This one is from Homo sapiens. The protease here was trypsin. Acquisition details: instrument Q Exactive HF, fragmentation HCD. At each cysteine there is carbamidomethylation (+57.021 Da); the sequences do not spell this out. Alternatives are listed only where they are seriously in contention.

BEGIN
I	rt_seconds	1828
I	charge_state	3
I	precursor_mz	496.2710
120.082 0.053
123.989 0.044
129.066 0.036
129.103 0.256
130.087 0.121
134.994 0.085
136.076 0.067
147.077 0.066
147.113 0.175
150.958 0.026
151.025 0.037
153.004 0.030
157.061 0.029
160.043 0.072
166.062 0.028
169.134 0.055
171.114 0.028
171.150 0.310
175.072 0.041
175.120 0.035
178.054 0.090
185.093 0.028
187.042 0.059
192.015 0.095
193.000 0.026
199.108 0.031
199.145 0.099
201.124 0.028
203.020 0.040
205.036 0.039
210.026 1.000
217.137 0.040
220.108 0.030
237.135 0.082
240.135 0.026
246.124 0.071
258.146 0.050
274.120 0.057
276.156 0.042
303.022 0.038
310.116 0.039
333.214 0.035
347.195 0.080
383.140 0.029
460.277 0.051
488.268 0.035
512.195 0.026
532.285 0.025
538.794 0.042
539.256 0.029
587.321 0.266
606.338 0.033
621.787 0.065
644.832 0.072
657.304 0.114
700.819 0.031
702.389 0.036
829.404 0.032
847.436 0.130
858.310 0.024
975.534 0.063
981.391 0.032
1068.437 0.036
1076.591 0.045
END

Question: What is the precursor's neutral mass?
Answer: Subtract 1.00728 from the m/z and multiply the result by 3: 1485.791 Da.

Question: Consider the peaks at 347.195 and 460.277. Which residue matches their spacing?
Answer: The gap amounts to 113.082; the matching residue is leucine or isoleucine (L/I) at residue mass 113.084.

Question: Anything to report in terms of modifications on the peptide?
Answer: No, nothing to report.

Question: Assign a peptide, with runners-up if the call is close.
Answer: VVDPTKCNLLAEK
Probability: 0.99
Next best: none

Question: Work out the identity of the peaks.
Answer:
129.10 y1-H2O
130.09 y1-NH3
147.11 y1
171.15 a2
199.15 b2
258.15 y2-H2O
276.16 y2
347.20 y3
460.28 y4
488.27 y8(2+)
538.79 y9(2+)
587.32 y10(2+)
606.34 b11(2+)
644.83 y11(2+)
847.44 y7
975.53 y8
1076.59 y9

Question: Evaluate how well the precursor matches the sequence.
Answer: m/z (calc) = 496.2693; error = +3.4 ppm.

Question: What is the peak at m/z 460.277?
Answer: At m/z 460.277 the ion is y4, which denotes the last 4 residues (LAEK), charge 1+.

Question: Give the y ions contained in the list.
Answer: y1, y2, y3, y4, y7, y8, y9, y10 and y11.